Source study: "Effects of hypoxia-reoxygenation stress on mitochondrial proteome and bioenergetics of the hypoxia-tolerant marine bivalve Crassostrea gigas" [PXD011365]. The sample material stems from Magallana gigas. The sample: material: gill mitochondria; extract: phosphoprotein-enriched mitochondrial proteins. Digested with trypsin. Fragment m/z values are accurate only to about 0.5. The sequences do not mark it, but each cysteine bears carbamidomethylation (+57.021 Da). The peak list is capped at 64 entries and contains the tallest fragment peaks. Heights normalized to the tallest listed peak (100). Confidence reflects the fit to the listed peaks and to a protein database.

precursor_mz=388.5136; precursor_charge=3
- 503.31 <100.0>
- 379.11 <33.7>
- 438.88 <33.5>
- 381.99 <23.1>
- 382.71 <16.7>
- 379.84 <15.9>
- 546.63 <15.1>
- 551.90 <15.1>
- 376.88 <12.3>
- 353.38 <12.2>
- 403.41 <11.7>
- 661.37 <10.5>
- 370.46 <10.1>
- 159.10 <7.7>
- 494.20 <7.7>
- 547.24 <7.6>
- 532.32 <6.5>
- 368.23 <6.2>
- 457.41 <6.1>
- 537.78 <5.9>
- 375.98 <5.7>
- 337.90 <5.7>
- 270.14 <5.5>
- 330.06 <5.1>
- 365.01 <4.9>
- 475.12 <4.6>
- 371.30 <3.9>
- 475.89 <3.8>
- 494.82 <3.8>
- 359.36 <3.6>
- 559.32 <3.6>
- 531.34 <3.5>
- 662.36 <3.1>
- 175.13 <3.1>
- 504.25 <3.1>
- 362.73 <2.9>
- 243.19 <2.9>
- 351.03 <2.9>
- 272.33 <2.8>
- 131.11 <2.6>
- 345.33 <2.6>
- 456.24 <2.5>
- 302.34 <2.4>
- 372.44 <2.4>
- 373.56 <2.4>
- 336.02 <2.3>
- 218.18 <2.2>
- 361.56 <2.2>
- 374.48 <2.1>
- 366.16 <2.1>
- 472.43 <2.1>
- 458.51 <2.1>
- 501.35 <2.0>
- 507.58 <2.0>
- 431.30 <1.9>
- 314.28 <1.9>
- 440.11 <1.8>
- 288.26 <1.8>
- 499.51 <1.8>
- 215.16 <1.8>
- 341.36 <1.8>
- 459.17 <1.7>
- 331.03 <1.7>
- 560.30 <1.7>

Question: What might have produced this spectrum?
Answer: ASEAMAFHGSR - very strong

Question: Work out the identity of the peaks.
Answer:
- y9^2, 503.31
- y8^2, 438.88
- precursor-18^3, 382.71
- y10^2, 546.63
- y7^2, 403.41
- b2, 159.10
- b3-18, 270.14
- y1, 175.13
- a2, 131.11
- y4, 456.24

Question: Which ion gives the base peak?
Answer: Ion: y9^2. m/z: 503.31. Corresponds to the last 9 residues (EAMAFHGSR), charge 2+.